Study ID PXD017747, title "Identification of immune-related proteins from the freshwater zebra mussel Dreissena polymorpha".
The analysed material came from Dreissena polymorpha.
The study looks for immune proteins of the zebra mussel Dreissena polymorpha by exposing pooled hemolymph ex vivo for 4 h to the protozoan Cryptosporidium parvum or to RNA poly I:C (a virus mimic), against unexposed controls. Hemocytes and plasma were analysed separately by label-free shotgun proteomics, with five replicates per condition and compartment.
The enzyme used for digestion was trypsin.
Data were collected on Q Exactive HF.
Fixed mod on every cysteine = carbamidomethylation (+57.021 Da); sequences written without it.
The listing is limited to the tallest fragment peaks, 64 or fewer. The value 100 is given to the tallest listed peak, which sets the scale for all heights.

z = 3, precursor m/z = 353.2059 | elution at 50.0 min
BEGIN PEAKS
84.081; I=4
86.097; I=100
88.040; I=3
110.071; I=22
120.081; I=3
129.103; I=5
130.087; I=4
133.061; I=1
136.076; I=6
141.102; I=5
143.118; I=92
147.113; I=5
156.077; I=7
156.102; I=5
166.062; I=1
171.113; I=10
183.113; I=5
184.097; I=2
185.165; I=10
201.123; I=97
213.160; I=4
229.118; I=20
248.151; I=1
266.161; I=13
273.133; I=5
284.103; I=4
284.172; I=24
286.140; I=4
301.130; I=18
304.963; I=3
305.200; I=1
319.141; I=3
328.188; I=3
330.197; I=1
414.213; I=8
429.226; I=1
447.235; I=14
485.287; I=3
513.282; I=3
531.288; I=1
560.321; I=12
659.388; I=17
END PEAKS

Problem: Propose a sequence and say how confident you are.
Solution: GLDIVIYHK 0.99

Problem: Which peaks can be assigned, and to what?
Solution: y1 at 147.113 | y2 at 284.172 | y3 at 447.235 | y4 at 560.321 | y5 at 659.388 | y5++ at 330.197 | b2 at 171.113 | b3 at 286.140 | y1-H2O at 129.103 | y1-NH3 at 130.087 | y2-H2O at 266.161 | y3-H2O at 429.226 | a2 at 143.118 | internal IV-CO at 185.165 | internal LD-CO at 201.123 | internal IV at 213.160 | internal LD at 229.118 | internal YH-CO at 273.133 | internal YH at 301.130 | internal DIV at 328.188 | internal IYH at 414.213 | internal VIYH at 513.282 | Imm-K-NH3 at 84.081 | Imm-L/I at 86.097 | Imm-D at 88.040 | Imm-H at 110.071 | Imm-Y at 136.076

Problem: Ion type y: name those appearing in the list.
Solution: y1, y2, y3, y4 and y5.

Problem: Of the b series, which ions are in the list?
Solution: b2 and b3.